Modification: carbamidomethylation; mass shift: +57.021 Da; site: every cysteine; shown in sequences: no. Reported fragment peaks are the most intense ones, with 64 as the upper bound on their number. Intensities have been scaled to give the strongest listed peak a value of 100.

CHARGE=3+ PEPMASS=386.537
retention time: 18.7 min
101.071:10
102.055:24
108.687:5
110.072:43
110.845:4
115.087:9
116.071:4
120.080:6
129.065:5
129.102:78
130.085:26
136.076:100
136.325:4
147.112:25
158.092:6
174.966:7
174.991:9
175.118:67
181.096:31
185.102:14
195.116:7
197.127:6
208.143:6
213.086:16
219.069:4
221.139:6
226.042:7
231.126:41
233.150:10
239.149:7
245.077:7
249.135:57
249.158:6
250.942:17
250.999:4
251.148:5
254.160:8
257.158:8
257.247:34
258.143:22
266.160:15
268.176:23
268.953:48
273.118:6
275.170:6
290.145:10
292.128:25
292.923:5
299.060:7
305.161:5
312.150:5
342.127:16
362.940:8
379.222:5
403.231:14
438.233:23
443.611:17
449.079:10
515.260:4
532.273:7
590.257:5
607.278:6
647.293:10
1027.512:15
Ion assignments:
101.071 immonium Q
102.055 immonium E
110.072 immonium H
129.102 y1-18
130.085 y1-17
136.076 immonium Y
147.112 y1
249.135 b2-17
257.158 y2-18
258.143 y2-17
266.160 b2
275.170 y2
342.127 PDE internal
438.233 y3
590.257 b5-17
607.278 b5
First choice: KHPDEIYQK (0.99)
Explained intensity: 44%; Neutral mass: 1156.589 Da; Order not shown by the fragments: K1-H2, P3-E5

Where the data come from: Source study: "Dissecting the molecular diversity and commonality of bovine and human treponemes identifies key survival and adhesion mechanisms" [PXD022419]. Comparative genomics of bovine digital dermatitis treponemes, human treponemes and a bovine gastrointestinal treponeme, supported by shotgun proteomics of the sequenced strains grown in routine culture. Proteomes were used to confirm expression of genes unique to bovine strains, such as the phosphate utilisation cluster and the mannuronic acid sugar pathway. Sample details: material: cell pellet. Digested with trypsin. Instrument = Q Exactive.